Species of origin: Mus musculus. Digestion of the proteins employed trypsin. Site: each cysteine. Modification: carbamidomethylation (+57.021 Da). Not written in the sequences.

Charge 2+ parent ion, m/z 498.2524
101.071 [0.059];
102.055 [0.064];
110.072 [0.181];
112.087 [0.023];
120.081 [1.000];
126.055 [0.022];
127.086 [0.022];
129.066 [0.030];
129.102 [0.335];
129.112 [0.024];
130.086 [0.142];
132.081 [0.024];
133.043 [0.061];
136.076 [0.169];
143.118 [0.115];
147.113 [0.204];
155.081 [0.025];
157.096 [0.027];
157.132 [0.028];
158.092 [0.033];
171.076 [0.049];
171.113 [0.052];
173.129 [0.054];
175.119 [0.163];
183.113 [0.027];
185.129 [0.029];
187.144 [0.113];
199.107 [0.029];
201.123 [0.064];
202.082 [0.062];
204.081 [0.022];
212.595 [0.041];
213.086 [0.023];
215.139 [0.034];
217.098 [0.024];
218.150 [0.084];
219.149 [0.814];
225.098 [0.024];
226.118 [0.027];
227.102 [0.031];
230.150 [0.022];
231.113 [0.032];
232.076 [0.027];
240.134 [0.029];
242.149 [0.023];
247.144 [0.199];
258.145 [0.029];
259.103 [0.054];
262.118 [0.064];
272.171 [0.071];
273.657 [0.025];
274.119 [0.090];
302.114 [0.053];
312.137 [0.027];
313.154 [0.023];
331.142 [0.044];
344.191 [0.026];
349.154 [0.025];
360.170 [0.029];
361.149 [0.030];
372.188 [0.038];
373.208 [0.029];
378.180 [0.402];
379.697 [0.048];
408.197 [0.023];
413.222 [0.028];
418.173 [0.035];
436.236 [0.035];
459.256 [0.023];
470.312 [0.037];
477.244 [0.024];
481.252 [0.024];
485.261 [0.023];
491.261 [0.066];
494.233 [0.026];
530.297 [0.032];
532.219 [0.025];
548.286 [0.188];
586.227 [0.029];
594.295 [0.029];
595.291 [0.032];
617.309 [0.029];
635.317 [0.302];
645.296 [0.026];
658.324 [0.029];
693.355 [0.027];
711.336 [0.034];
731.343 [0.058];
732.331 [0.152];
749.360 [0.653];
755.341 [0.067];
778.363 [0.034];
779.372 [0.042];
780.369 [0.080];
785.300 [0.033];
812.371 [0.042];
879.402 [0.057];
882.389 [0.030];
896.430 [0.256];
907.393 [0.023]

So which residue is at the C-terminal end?
The residue is lysine (K).

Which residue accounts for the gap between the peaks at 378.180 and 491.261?
A difference of 113.081 is observed; it matches leucine or isoleucine (L/I), residue mass 113.084.

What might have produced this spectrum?
VFNSGICAK
Certainty: firm, 99%
Runners-up: none

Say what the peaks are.
120.081 [Imm-F], 219.149 [a2], 749.360 [y7], 378.180 [y3], 129.102 [y1-H2O], 635.317 [y6], 896.430 [y8], 147.113 [y1], 247.144 [b2], 548.286 [y5], 732.331 [y7-NH3], 130.086 [y1-NH3], 143.118 [GI-CO internal], 218.150 [y2], 491.261 [y4], 201.123 [y2-NH3], 262.118 [FN internal], 202.082 [NS internal], 133.043 [Imm-C(cam)], 731.343 [y7-H2O], 879.402 [y8-NH3], 259.103 [NSG internal], 171.113 [GI internal], 331.142 [GIC internal], 372.188 [NSGI internal], 418.173 [SGIC internal], 240.134 [SGI-H2O internal], 617.309 [y6-H2O], 360.170 [y3-H2O], 258.145 [SGI internal], 232.076 [CA internal], 204.081 [CA-CO internal]

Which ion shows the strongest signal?
m/z 120.081 is assigned as Imm-F, that is, the immonium ion of phenylalanine.

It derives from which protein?
GTPase IMAP family member 4 (Gimap4, Q99JY3), residues 55 to 63.